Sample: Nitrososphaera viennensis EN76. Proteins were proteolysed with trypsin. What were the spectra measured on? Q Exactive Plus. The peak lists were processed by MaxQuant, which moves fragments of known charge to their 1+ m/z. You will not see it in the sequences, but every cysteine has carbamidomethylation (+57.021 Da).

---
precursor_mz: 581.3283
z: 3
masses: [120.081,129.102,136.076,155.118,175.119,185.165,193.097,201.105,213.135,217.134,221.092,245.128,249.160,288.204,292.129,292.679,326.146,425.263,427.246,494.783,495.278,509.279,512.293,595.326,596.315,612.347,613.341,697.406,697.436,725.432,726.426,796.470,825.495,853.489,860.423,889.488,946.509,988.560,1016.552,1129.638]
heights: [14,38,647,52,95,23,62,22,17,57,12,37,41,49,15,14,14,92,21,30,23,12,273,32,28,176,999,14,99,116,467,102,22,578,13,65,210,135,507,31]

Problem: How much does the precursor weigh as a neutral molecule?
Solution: Result 1740.963 Da; calc: (m/z − 1.00728) × 3.

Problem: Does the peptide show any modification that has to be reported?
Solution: Negative.

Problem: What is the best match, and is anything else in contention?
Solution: VLRNELAGYITSHLR, very high, 99%

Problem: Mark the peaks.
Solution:
136.076  immonium Y
175.119  y1
185.165  a2
193.097  internal GY-28
213.135  y3^2
221.092  internal GY
288.204  y2
292.129  internal AGY
326.146  internal TSH
425.263  y3
427.246  b8^2
509.279  y9^2
512.293  y4
595.326  b5-17
596.315  y5-17
612.347  b5
613.341  y5
697.436  a6
725.432  b6
726.426  y6
796.470  b7
825.495  a8
853.489  b8
889.488  y7
946.509  y8
988.560  a9
1016.552  b9
1129.638  b10

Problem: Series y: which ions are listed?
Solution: y1, y2, y3, y4, y5, y6, y7, y8 and y9.